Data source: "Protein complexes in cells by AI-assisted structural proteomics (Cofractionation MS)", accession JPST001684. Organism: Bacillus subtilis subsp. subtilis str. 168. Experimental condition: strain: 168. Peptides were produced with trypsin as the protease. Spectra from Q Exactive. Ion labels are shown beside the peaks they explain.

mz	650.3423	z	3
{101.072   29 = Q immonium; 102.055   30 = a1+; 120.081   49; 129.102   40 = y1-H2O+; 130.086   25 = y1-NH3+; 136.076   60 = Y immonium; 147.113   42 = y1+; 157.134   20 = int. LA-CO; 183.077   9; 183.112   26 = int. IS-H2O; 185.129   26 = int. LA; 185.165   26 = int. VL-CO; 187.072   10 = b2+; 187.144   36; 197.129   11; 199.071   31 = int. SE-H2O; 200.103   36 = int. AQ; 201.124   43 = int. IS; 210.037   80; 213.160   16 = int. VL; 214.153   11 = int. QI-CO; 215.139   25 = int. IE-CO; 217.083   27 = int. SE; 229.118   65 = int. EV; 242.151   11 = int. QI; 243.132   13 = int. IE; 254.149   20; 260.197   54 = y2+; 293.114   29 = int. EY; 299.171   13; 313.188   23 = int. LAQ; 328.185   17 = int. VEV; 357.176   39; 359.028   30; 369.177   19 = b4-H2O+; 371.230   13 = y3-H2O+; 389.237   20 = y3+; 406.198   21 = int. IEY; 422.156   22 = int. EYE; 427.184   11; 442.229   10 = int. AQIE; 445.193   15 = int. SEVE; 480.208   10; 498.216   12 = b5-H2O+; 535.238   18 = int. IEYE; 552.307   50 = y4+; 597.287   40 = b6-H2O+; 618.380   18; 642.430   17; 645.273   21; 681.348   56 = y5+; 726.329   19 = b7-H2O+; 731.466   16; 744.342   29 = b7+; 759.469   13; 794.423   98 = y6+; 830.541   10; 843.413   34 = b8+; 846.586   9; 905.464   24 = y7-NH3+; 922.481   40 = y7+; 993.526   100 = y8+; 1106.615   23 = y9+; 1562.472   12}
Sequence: EGISEVEVLAQIEYELK [near certain]
Monoisotopic mass: 1948.0041 Da; Error: +0.5 ppm; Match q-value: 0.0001; Protein match: Putative dipeptidase YkvY (ykvY, O31689); Observed mass: 1948.005 Da